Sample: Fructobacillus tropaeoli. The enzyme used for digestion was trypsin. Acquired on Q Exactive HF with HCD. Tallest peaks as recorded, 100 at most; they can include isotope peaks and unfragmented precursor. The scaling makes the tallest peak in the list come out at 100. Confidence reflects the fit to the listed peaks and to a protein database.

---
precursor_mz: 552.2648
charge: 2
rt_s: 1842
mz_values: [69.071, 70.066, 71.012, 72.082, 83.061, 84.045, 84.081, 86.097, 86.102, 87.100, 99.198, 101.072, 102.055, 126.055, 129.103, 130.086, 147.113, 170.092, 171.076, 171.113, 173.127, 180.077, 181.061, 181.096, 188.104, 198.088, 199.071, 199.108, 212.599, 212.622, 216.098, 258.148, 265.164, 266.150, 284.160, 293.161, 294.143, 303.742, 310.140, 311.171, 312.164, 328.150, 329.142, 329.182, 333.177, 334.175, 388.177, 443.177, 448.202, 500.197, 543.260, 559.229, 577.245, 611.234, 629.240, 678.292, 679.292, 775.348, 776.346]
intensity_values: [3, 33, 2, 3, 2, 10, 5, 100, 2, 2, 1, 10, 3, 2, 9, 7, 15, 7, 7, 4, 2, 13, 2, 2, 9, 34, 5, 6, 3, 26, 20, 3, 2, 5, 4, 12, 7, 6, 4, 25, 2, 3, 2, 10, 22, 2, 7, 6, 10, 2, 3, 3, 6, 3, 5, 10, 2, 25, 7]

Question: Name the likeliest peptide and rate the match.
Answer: QSIPTEDGEK
Confidence in the match: very strong, 99%
Lower-ranked matches: nothing close

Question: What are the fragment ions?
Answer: 86.097 immonium L/I; 198.088 b2-H2O; 70.066 immonium P; 775.348 y7; 311.171 b3-H2O; 333.177 y3; 216.098 b2; 147.113 y1; 101.072 a1; 329.182 b3; 84.045 immonium E-H2O; 678.292 y6; 448.202 y4; 188.104 a2; 129.103 y1-H2O; 388.177 y7++; 130.086 y1-NH3; 776.346 y7 isotope; 443.177 int(PTED); 199.108 int(PT); 577.245 y5; 199.071 b2-NH3; 84.081 immonium K-NH3; 629.240 int(PTEDGE); 171.113 int(PT-CO); 310.140 int(PTE-H2O); 102.055 immonium E; 543.260 parent-H2O++; 328.150 int(PTE); 258.148 y2-H2O; 87.100 immonium L/I isotope; 181.096 int(PT-H2O); 500.197 int(PTEDG); 679.292 y6 isotope

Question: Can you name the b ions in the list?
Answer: b2 and b3.

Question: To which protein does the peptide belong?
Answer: Fructokinase (FTRO_0070900, A0A3F3H2T3), residues 29 to 38.